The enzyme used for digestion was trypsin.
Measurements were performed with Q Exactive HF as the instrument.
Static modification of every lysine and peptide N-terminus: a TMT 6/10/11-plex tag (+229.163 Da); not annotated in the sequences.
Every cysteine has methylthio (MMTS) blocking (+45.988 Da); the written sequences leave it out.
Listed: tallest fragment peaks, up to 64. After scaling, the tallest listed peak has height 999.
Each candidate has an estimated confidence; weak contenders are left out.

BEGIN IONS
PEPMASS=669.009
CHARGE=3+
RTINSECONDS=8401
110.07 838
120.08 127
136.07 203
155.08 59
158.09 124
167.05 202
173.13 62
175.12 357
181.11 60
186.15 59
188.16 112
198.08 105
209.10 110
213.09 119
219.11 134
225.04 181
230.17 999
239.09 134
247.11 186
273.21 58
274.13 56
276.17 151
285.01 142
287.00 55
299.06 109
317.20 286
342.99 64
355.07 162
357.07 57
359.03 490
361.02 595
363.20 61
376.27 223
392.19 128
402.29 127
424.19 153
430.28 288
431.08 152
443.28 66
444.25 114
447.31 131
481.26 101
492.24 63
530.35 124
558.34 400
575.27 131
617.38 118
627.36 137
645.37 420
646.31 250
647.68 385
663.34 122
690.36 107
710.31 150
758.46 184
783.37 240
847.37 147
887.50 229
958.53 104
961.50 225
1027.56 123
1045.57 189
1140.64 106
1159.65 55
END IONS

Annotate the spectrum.
- 175.12: y1 +R
- 276.17: y2 +T
- 363.20: y3 +S
- 492.24: y4 +E
- 710.31: y6 +AM[+15.9949]
- 847.37: y7 +H
- 424.19: y7^2
- 317.20: b1 +S
- 430.28: b2 +L
- 558.34: b3 +Q
- 645.37: b4 +S
- 758.46: b5 +L
- 887.50: b6 +E
- 958.53: b7 +A
- 1045.57: b8 +S
- 158.09: y1-17
- 575.27: y5-64
- 646.31: y6-64
- 783.37: y7-64
- 392.19: y7-64^2
- 627.36: b4-18
- 1027.56: b8-18
- 1140.64: b9-18
- 402.29: a2
- 530.35: a3
- 617.38: a4
- 647.68: precursor-64^3
- 181.11: internal HA-28
- 209.10: internal HA
- 110.07: immonium H
- 230.17: cleaved tag

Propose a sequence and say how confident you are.
SLQSLEASLHAM[+15.9949]ESTR - 99%

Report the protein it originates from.
Structural maintenance of chromosomes protein 3 (Smc3, Q9CW03, Mus musculus), residues 759 to 774 (not unique: other genes encoding it, 2).